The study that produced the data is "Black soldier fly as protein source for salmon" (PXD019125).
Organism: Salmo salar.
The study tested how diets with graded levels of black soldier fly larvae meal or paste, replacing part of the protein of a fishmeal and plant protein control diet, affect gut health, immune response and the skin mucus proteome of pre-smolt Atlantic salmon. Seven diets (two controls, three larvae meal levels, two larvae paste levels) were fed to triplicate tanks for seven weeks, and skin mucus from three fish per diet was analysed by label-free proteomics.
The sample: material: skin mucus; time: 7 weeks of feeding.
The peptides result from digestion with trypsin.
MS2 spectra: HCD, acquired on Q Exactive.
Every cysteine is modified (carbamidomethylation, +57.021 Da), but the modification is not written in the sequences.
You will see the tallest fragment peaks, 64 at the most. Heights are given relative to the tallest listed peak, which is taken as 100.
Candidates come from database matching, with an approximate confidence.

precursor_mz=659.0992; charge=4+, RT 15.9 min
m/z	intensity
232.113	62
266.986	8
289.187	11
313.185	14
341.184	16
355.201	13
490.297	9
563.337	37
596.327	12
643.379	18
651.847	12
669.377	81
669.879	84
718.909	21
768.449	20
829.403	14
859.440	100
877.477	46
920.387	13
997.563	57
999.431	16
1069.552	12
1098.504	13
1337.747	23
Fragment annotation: y3 +AAK = 289.19 | y6 +PEK = 643.38 | y9 +PEK = 997.56 | y10++ +K = 563.34 | y12 +PD = 1337.75 | y12++ = 669.38 | y13++ +V = 718.91 | y14++ +V = 768.45 | b10 = 999.43 | b11 +V = 1098.50 | y6-H2O++ = 313.19 | internal PDK = 341.18 | internal KPE = 355.20 | y12++ iso1 = 669.88
Sequence: NTKGPEEEGGVVVPDKPEKPEKAAK
Estimated probability: 90%
Mods: none
Chemical formula: C114H189N31O40
Taxon: Salmo salar
Measured neutral mass: 2632.368 Da
Stretches of unproven order: N1-G10, P14-D15, P17-K19, P20-K22, A23-K25